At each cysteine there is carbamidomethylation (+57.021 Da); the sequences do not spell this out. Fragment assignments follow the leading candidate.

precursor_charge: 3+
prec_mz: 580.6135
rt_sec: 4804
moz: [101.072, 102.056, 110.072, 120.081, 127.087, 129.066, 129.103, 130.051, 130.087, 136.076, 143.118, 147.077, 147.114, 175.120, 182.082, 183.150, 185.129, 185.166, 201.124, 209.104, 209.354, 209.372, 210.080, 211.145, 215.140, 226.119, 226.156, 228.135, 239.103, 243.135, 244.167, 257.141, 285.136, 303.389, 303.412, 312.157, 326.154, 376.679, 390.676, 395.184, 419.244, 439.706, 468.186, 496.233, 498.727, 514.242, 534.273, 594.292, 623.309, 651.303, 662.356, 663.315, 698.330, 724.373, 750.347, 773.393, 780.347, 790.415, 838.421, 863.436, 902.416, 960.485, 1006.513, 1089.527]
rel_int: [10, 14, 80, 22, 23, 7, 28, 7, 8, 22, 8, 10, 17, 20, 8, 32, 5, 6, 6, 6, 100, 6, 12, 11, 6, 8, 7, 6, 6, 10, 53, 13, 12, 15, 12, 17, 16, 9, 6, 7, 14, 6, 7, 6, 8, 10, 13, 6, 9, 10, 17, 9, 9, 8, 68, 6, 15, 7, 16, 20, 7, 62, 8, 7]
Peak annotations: 175.120 [y(1) +R], 419.244 [y(3) +ML], 534.273 [y(4) +D], 663.315 [y(5) +E], 750.347 [y(6) +S], 863.436 [y(7) +I], 960.485 [y(8) +P], 1089.527 [y(9) +E], 285.136 [b(2) +HF], 514.242 [b(4) +QT], 651.303 [b(5) +H], 326.154 [b(5)++], 780.347 [b(6) +E], 390.676 [b(6)++], 395.184 [b(3)-H2O], 496.233 [b(4)-H2O], 257.141 [a(2)], 623.309 [a(5)], 183.150 [PI-CO internal], 201.124 [IS internal], 211.145 [PI internal], 101.072 [imm Q], 102.056 [imm E], 110.072 [imm H], 120.081 [imm F]
Interpretation: HFQTHEPISEDMLR
Conf.: 0.99
Competing matches: none in contention
Monoisotopic mass: 1738.8097 Da
Explained intensity: 48%
Bond coverage: 10 of 13
Species: Drosophila melanogaster
Precursor neutral mass: 1738.819 Da
Residues whose order the peaks leave open: H1-F2, Q3-T4, M12-L13

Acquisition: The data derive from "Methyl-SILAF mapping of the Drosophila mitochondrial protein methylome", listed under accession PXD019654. Sample species: Drosophila melanogaster. Peptides were produced with trypsin as the protease. Peptides were fragmented with HCD.